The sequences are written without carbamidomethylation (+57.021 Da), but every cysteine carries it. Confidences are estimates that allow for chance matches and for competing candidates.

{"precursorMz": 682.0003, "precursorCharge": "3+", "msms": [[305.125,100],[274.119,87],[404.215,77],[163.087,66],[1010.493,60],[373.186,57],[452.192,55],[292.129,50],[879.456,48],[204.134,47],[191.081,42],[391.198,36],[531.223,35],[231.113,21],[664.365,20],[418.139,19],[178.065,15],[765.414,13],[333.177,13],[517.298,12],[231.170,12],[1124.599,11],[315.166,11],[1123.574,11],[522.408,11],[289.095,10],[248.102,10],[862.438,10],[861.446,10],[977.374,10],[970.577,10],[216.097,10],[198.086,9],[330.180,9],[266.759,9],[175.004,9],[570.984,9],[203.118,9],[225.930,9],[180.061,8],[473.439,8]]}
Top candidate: (carb)-FTVLCQELMNTFIAEGK
Certainty: 90%
Modifications: carbamylation on the N-terminus
Theoretical neutral mass: 2042.9805 Da
Precursor error: -0.7 ppm
Intensity explained: 70%
Cleavages seen: 12 of 16
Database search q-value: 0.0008
Order not fixed by the main ion series: L4-E7, G16-K17
Explained peaks:
ion	m/z
a1	163.087
b1	191.081
internal NT-H2O	198.086
y2	204.134
internal NT	216.097
b2-H2O	274.119
internal CQ	289.095
b2	292.129
y3-H2O	315.166
y3	333.177
b3-H2O	373.186
b3	391.198
y4	404.215
internal CQE	418.139
y5	517.298
internal LCQE	531.223
y6	664.365
y7	765.414
y8-H2O	861.446
y8-NH3	862.438
y8	879.456
y9	1010.493
y10	1123.574

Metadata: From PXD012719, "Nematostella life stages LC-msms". The sample was prepared from Nematostella vectensis. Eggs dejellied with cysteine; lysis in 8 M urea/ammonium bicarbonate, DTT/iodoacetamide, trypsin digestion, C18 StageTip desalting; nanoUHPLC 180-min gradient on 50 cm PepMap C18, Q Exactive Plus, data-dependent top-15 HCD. The protease here was trypsin. Multiply charged fragments may be listed at their singly charged m/z, since the data were charge-deconvoluted.